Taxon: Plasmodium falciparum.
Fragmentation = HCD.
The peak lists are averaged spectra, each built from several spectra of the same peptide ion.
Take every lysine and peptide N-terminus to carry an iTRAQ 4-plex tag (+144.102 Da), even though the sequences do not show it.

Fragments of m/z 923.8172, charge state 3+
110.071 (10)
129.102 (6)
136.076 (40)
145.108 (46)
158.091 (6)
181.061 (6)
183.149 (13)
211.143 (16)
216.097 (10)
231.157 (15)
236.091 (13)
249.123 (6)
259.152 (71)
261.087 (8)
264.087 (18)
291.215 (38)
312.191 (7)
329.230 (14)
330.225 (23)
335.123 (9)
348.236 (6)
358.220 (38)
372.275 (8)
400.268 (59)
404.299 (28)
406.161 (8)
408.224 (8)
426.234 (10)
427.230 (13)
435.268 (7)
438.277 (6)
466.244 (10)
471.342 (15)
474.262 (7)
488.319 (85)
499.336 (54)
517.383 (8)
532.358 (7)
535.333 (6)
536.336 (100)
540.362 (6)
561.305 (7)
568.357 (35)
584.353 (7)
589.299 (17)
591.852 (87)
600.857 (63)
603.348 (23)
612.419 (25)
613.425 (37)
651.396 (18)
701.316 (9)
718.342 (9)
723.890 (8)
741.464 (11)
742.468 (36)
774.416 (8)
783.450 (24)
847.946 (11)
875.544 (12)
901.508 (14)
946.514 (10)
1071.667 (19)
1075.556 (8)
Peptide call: NVPLTNYEFTMDEPVKDTVIR
Chance of being right: 99%
PTMs: only the fixed ones; Chemical formula: C118[13C]6H197N29[15N]2O38S; Theoretical neutral mass: 2768.4299 Da; Bonds covered: 13 of 20; Residues the ladder does not order: P3-L4, T5-N6, M11-D12, P14-V15, T18-R21
Matched peaks: immonium Y (136.076); cleaved tag (145.108); y1-NH3 (158.091); PL-CO internal (183.149); PL internal (211.143); TN internal (216.097); a1 (231.157); FT internal (249.123); b1 (259.152); PLT internal (312.191); a2 (330.225); b2 (358.220); VK internal (372.275); PLTN internal (426.234); y6 2+ (438.277); y4 (488.319); y8 2+ (536.336); a4 (540.362); b4 (568.357); PVKD internal (584.353); PLTNY internal (589.299); y9-H2O 2+ (591.852); y9 2+ (600.857); y5 (603.348); b5-H2O (651.396); PLTNYE internal (718.342); y11 2+ (723.890); y12 2+ (774.416); b6 (783.450); y13 2+ (847.946); y6 (875.544); b7 (946.514); y8 (1071.667); b8 (1075.556)